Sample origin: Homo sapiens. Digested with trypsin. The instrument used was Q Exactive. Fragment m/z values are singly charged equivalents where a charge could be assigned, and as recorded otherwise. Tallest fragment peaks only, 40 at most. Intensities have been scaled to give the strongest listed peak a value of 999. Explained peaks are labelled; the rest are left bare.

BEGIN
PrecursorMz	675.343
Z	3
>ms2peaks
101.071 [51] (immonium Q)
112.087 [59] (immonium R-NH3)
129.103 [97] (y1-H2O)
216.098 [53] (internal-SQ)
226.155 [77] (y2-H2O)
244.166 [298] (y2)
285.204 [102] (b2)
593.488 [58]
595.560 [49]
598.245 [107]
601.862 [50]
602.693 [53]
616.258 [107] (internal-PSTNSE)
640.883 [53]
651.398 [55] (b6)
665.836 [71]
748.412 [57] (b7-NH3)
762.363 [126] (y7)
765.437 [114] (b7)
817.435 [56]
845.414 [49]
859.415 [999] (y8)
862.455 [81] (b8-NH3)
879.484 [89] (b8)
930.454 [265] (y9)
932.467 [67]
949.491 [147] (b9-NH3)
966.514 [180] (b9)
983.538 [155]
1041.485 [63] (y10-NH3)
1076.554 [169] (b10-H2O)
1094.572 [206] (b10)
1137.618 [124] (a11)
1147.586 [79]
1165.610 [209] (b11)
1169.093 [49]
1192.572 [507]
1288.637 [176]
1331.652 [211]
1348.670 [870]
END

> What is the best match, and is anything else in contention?
1. RKPPTANNSQAPSTNSEPK - 0.99

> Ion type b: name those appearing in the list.
b2, b6, b7, b8, b9, b10 and b11.

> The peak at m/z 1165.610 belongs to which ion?
The ion at m/z 1165.610 is b11, corresponding to the first 11 residues (RKPPTANNSQA), charge 1+.

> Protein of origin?
Serine/threonine-protein kinase tousled-like 1 (TLK1, Q9UKI8), residues 349 to 367.

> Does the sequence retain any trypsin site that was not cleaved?
After R1; 1 in total.